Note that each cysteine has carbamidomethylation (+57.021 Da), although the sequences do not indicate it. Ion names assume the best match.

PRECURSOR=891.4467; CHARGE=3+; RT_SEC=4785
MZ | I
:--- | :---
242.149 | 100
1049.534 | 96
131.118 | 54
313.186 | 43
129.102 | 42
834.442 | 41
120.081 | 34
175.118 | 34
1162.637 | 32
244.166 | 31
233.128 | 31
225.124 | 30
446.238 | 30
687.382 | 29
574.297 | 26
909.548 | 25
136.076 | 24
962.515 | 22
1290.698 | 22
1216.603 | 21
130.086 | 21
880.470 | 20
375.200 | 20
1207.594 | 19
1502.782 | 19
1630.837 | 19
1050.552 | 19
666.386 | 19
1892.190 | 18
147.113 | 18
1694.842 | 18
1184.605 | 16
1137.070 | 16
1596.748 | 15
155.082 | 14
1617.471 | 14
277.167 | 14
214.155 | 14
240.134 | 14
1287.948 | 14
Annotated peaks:
m/z 120.08: imm F
m/z 175.12: y1
m/z 214.16: a2
m/z 225.12: b2-NH3
m/z 242.15: b2
m/z 313.19: b3
m/z 375.20: y3
m/z 446.24: y4
m/z 574.30: y5
m/z 687.38: y6
m/z 834.44: y7
m/z 962.52: y8
m/z 1049.53: y9
m/z 1137.07: y19²⁺
m/z 1162.64: y10
m/z 1207.59: y21-NH3²⁺
m/z 1290.70: y11
m/z 1694.84: y14
Peptide matches:
- IQASTMAFKQM[+15.9949]EQISQFLQAAER (55%)
- IQASTM[+15.9949]AFKQMEQISQFLQAAER (45%)
The peaks do not settle the modification site.
Protein: Transgelin-2 (TAGLN2, P37802)
Observed mass: 2671.318 Da

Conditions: The origin of the sample is Homo sapiens. Experimental condition: clinical group: histologically normal; time: adult; material: platelets; extract: SDS-PAGE gel protein fractionation; method: gel fractionation, LTQ Orbitrap Elite; fraction: 19. The proteins were cleaved with trypsin. Fragmentation | HCD.